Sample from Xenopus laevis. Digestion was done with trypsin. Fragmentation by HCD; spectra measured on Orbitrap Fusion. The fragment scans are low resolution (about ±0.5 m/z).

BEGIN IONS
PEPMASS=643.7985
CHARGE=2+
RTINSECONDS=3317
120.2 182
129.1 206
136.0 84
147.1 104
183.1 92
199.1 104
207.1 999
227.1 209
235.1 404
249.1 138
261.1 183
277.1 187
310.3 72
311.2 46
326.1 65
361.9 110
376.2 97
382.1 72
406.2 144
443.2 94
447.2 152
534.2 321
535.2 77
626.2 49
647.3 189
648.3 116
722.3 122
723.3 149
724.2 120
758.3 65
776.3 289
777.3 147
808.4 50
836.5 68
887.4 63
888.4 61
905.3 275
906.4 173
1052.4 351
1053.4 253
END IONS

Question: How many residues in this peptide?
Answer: The peptide is 11 residues long.

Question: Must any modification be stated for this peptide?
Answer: None to report.

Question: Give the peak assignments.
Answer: 120.2: immonium F, 129.1: y1-H2O+, 147.1: y1+, 207.1: a2+, 235.1: b2+, 261.1: y2+, 376.2: y3+, 382.1: b3+, 447.2: y4+, 534.2: y5+, 535.2: y5+ M+1, 647.3: y6+, 758.3: y7-H2O+, 776.3: y7+, 777.3: y7+ M+1, 887.4: y8-H2O+, 905.3: y8+, 906.4: y8+ M+1, 1052.4: y9+, 1053.4: y9+ M+1

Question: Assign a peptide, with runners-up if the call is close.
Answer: SFFEELSADNK
Confidence in the match: firm, 99%

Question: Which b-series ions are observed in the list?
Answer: b2 and b3.

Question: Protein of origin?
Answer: ATP-binding cassette sub-family F member 1 (abcf1.L, Q66J73), residues 37 to 47; it is shared, with other genes numbering 1.